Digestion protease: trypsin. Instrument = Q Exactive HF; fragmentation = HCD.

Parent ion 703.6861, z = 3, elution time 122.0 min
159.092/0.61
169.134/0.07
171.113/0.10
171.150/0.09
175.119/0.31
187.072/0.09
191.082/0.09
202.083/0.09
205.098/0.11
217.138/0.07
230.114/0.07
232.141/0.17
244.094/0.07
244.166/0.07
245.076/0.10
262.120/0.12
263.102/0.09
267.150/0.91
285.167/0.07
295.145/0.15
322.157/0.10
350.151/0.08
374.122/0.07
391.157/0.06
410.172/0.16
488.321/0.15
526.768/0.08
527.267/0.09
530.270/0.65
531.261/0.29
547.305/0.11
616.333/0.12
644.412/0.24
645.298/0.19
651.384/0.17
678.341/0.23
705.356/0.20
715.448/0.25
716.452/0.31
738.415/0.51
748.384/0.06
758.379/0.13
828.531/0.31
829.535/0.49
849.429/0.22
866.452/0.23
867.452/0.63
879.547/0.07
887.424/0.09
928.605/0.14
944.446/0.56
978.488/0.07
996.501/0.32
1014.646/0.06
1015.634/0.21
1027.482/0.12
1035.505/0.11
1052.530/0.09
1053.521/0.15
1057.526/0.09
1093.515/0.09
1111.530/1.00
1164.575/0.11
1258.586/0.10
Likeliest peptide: QRPGQGLEWIGEIN[+0.9840]PSNGR (85%); or QRPGQGLEWIGEINPSN[+0.9840]GR (15%)
Modified residues: deamidation on N14 | Elemental formula: C90H141N29O30 | Backbone bonds with an ion: 10 of 18 | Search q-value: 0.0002 | Neutral mass: 2108.036 Da
Explained peaks under the best match:
159.092	Imm-W
175.119	y1
232.141	y2
285.167	b2
526.768	b9++
527.267	b9++ 13C
530.270	y5
645.298	y6
758.379	y7
849.429	b8-NH3
866.452	b8
887.424	y8
944.446	y9
1035.505	b9-NH3
1052.530	b9
1057.526	y10